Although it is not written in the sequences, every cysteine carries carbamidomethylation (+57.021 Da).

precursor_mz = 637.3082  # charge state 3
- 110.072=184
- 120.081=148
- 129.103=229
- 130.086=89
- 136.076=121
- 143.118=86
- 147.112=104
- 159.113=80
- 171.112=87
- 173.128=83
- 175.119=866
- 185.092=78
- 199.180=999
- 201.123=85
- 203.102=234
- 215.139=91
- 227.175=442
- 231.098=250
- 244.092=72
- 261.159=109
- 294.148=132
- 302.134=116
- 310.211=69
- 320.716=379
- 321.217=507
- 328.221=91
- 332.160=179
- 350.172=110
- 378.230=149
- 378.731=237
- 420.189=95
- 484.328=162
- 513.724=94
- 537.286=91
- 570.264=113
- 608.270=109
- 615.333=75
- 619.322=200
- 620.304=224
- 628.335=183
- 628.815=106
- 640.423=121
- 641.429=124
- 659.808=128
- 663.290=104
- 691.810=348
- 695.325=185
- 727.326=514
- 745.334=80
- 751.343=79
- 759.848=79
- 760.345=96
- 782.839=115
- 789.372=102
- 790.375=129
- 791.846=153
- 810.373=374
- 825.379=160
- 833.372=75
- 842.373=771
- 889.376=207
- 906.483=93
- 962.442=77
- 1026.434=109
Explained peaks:
147.112,y1
294.148,y2
608.270,y5
745.334,y6
889.376,y8
1026.434,y9
513.724,y9++
570.264,y10++
663.290,y12++
691.810,y13++
727.326,y14++
791.846,y15++
842.373,y16++
227.175,b2
328.221,b3
129.103,y1-H2O
130.086,y1-NH3
825.379,y8-CH4SO
962.442,y9-CH4SO
659.808,y13-CH4SO++
695.325,y14-CH4SO++
759.848,y15-CH4SO++
782.839,y15-H2O++
810.373,y16-CH4SO++
833.372,y16-H2O++
310.211,b3-H2O
199.180,a2
203.102,TE-CO internal
215.139,LT internal
231.098,TE internal
244.092,GGE internal
302.134,TEA internal
110.072,immonium H
760.345,y15-CH4SO++ M+1
Shortlist:
1. LLTEAGGEIHGSHGQEM[+15.9949]K	99%
Mods: oxidation on M17; Chemical formula: C79H128N24O29S; Monoisotopic mass: 1908.9000 Da; Precursor mass error: +1.5 ppm; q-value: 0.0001; Protein: non-specific serine/threonine protein kinase (AXG93_2752s1760, A0A176VUW8); Position in protein: 135-152; Neutral mass: 1908.903 Da; Order not fixed by the main ion series: G7-E8, G11-S12, G14-E16

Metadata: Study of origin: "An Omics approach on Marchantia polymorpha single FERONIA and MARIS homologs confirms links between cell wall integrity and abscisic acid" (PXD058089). organism=Marchantia polymorpha. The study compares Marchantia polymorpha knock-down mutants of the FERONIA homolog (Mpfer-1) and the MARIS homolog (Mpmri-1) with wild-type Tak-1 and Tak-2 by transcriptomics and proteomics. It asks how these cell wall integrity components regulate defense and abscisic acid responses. Experimental condition: run type: fraction series; material: thallus with rhizoids; pooled conditions: Tak-1, Tak-2, Mpfer-1, Mpmri-1; extract: strong cation exchange fractionation; fraction: SCX fraction 8. Enzyme: trypsin. Instrument: Q Exactive Plus; fragmentation: HCD.